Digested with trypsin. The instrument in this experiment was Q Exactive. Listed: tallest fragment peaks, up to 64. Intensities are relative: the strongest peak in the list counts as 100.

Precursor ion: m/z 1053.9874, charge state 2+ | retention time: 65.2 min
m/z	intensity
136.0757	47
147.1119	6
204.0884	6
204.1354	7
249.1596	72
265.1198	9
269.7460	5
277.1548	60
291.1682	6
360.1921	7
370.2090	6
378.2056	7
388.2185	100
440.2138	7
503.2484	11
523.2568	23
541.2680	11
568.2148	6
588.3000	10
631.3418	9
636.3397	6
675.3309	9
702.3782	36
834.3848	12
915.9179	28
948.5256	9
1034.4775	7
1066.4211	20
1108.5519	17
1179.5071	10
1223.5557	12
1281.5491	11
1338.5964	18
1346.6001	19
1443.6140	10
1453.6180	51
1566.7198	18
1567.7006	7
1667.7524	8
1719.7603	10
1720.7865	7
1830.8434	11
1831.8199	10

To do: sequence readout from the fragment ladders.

Precursor record: m/z 1053.9874 | charge 2+ | neutral mass 2105.960 Da.

Stepping through the y ions from the C-terminus, beginning from water plus a proton (19.018):
y1 147.1119: +128.0941 = K
y2 204.1354: +57.0235 = G
y3 291.1682: +87.0328 = S
y4 388.2185: +97.0503 = P
y5 503.2484: +115.0299 = D
y6 631.3418: +128.0934 = K
y7 702.3782: +71.0364 = A
y9 948.5256: +246.1474 = possibly F + V
y10 1108.5519: +160.0263 = C(+57.02)
y12 1338.5964: +230.0445 = tentatively D + D
y13 1453.6180: +115.0216 = D
y14 1566.7198: +113.1018 = L/I
y15 1667.7524: +101.0326 = T
What is left from the last y ion to MH+: 439.22 = an unread stretch

b series, N-terminal end first, starting from the mass of a proton (1.007):
b2 277.1548: +276.1475 = possibly L/I + Y
b3 440.2138: +163.0590 = Y
b4 541.2680: +101.0542 = T
b ion 1719.7603: +1178.4923 = an unread stretch

Result: <gap 276.1475>YTLD<gap 230.0445>C[+57.0215]<gap 246.1474>AKDPSGK, incomplete where a mass is shown. L is written for L/I.

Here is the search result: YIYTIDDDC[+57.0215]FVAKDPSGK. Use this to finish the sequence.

276.1475 = YI (calculated 276.147)
230.0445 = DD (calculated 230.054)
246.1474 = FV (calculated 246.137)
Calculated mass 2105.962 Da; observed 2105.960 Da.

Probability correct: 99%
Peak assignments: 136.0757 [imm(Y)], 147.1119 [y1], 204.1354 [y2], 249.1596 [a2], 265.1198 [internal YT], 277.1548 [b2], 291.1682 [y3], 360.1921 [internal IYT-H2O], 370.2090 [y4-H2O], 378.2056 [internal IYT], 388.2185 [y4], 440.2138 [b3], 503.2484 [y5], 523.2568 [b4-H2O], 541.2680 [b4], 631.3418 [y6], 636.3397 [b5-H2O], 702.3782 [y7], 834.3848 [y15 2+], 915.9179 [y16 2+], 948.5256 [y9], 1108.5519 [y10], 1223.5557 [y11], 1338.5964 [y12], 1453.6180 [y13], 1566.7198 [y14], 1667.7524 [y15], 1719.7603 [b14], 1830.8434 [y16]